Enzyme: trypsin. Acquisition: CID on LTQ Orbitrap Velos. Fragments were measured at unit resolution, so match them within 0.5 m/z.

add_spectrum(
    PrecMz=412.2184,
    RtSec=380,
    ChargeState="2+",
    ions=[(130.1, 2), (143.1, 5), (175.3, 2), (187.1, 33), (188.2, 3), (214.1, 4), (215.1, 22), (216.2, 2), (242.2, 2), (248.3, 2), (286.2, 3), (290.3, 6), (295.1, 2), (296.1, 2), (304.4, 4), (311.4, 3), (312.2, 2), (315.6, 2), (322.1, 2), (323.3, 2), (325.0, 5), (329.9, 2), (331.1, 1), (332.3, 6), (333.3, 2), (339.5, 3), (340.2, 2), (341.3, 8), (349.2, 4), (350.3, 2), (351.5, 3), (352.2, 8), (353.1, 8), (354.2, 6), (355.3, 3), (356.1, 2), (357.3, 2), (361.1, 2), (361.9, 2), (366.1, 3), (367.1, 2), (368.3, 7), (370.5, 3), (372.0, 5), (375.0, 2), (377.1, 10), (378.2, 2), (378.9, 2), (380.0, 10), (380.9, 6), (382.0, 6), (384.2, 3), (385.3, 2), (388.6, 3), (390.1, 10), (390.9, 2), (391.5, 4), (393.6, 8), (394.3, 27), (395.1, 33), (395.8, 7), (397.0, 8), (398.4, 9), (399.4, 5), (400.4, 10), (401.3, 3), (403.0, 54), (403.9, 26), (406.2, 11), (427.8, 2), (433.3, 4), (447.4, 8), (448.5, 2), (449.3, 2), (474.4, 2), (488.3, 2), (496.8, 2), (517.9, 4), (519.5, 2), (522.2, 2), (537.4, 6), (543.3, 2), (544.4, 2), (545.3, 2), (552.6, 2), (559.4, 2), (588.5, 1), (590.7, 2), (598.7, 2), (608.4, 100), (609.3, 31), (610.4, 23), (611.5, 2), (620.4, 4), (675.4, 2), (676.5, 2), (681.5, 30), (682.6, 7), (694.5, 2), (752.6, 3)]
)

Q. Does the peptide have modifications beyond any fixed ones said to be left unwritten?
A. Nope.

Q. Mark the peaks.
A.
p-18^2+ 403.0
y6 681.5
b4 or y7^2+ 377.1
y4 447.4
y6 M+1 682.6
b2 143.1
b3 214.1
y4 M+1 448.5

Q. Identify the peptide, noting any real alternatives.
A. AAAYAQTK
Posterior probability: 0.98

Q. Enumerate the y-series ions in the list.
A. y4 and y6.

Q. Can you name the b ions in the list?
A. b2 and b3.

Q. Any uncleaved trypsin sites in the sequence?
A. Count: 0.